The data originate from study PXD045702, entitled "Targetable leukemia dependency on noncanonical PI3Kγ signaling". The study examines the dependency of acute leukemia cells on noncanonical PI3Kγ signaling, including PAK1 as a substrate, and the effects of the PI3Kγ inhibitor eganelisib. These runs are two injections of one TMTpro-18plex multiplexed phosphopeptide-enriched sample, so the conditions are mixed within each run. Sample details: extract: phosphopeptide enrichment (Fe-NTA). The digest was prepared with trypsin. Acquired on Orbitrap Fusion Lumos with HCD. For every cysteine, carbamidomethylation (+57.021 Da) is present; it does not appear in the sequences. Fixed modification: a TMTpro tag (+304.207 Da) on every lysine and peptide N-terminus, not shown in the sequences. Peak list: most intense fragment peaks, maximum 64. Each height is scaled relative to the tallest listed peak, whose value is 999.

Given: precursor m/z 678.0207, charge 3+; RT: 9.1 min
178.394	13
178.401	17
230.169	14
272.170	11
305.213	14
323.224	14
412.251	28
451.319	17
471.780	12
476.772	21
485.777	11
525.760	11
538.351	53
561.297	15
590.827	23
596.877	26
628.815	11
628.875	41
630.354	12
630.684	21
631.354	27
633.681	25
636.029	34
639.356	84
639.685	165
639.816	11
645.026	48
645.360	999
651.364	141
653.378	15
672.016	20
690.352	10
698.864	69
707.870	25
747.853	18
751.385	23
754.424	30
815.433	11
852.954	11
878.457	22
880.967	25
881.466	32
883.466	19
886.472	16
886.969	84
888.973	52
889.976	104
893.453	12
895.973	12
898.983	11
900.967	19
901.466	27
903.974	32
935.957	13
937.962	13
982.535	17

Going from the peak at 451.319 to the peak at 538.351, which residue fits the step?
Subtraction gives 87.032, which matches the residue mass of serine (S) (87.032).

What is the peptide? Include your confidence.
1. RRHS(ph)EVETDSK: 0.99

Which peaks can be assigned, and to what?
305.21 is tag ion; 412.25 is b4-H3PO4++; 451.32 is y1; 476.77 is b5-H3PO4++; 525.76 is b5++; 538.35 is y2; 590.83 is b7-H3PO4++; 639.82 is b7++; 645.36 is precursor-H3PO4+++; 653.38 is y3; 672.02 is precursor-H2O+++; 698.86 is b9-H3PO4++; 747.85 is b9++; 754.42 is y4; 883.47 is y5; 982.54 is y6

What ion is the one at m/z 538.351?
m/z 538.351: y2, the last 2 residues (SK), charge 1+.

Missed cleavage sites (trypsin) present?
The peptide has 2, after R1 and R2.

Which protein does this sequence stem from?
Cell growth-regulating nucleolar protein (LYAR, Q9NX58), residues 273 to 283.